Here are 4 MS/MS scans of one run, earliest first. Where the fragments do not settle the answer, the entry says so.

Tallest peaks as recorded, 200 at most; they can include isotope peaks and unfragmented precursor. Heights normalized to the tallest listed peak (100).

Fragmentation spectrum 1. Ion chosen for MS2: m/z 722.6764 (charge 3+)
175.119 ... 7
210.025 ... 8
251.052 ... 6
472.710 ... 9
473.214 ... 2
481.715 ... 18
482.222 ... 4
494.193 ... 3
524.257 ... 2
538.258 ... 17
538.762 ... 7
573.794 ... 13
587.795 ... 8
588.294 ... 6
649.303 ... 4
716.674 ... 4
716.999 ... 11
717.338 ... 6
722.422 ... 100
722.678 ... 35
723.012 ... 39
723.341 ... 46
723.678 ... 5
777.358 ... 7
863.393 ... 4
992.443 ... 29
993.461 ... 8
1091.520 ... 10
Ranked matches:
* C(pyrocam)GHRPNKEIVSQQEMVDR, 35%
Observed mass: 2165.007 Da
Fragment matches:
y1: 175.119
y5: 649.303
y6: 777.358
y8: 992.443
y9: 1091.520
b4: 494.193
b8²⁺: 481.715
b9²⁺: 538.258
b10²⁺: 587.795
b8-H2O²⁺: 472.710
precursor-H2O³⁺: 716.674
precursor-NH3³⁺: 716.999
precursor³⁺: 722.678
b8-H2O²⁺ 13C: 473.214
b8²⁺ 13C: 482.222
b9²⁺ 13C: 538.762
b10²⁺ 13C: 588.294
precursor-NH3³⁺ 13C: 717.338
precursor³⁺ 13C: 723.012
precursor³⁺ 13C2: 723.341
precursor³⁺ 13C3: 723.678

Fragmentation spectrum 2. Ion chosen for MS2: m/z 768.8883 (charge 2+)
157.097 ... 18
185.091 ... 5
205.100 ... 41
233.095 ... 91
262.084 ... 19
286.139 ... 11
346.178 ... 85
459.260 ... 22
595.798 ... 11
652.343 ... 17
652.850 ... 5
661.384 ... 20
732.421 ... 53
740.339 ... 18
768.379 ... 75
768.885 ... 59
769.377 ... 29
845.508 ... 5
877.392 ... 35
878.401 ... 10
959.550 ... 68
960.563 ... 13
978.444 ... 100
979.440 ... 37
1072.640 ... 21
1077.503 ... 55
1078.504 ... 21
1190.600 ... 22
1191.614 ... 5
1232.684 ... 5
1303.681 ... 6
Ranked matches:
* TMLLVTHEMSFAR as its M+1 isotope, 50%
* TMIIVTHEMSFAR as its M+1 isotope, 50%
I/L variants: identical fragment masses.
Observed mass: 1535.762 Da (M+1 peak)
Fragment matches (top candidate):
y6: 740.339
y7: 877.392
y8: 978.444
y9: 1077.503
y10: 1190.600
y10²⁺: 595.798
y11: 1303.681
y11²⁺: 652.343
b2: 233.095
b3: 346.178
b4: 459.260
a2: 205.100
y11²⁺ 13C: 652.850
y7 13C: 878.401
y8 13C: 979.440
y9 13C: 1078.504

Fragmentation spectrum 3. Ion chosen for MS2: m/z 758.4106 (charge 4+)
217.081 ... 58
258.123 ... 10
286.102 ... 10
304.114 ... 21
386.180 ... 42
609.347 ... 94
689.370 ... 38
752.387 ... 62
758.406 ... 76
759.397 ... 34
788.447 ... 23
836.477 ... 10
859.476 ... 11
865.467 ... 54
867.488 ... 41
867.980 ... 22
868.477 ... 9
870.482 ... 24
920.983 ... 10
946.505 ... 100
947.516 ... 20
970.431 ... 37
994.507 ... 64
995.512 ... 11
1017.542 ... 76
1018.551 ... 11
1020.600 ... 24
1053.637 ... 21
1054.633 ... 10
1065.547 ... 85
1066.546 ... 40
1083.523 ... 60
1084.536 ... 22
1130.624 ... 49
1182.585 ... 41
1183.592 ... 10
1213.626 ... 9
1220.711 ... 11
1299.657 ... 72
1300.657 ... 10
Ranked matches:
* SQQFQHDVLVIGSGAAGLSLALNLPSHLR as its M+2 isotope, 90%
Species: Pseudomonas putida
Observed mass: 3029.613 Da (M+2 peak)
Fragment matches:
y5: 609.347
y7: 836.477
y9: 1020.600
y11: 1220.711
y18²⁺: 867.488
b8: 970.431
b9: 1083.523
b10: 1182.585
b10 13C: 1183.592

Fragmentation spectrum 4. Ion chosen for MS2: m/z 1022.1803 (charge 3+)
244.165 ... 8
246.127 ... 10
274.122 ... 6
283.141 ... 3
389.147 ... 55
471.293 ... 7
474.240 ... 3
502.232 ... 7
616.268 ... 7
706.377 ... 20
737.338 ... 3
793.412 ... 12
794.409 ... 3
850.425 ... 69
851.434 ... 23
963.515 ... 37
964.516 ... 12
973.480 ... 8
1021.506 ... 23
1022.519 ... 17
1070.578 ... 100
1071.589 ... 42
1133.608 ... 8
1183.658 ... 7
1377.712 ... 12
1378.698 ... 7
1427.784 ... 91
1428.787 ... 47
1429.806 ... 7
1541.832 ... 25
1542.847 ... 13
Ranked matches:
* AMDIDGLGEKSVEQLVDEGLIGSPADLYK as its M+2 isotope, 90%
Species: Pseudomonas putida
Observed mass: 3063.519 Da (M+2 peak)
Fragment matches:
y6: 706.377
y7: 793.412
y8: 850.425
y9: 963.515
y11: 1133.608
y13: 1377.712
b14²⁺: 737.338
y7 13C: 794.409
y8 13C: 851.434
y9 13C: 964.516

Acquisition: This sample is of Pseudomonas putida KT2440 origin. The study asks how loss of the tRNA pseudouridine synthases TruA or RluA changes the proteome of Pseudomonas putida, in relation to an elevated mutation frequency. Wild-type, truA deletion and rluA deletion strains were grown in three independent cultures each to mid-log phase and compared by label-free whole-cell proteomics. The protein sample was treated with trypsin for digestion. The instrument used was LTQ Orbitrap XL.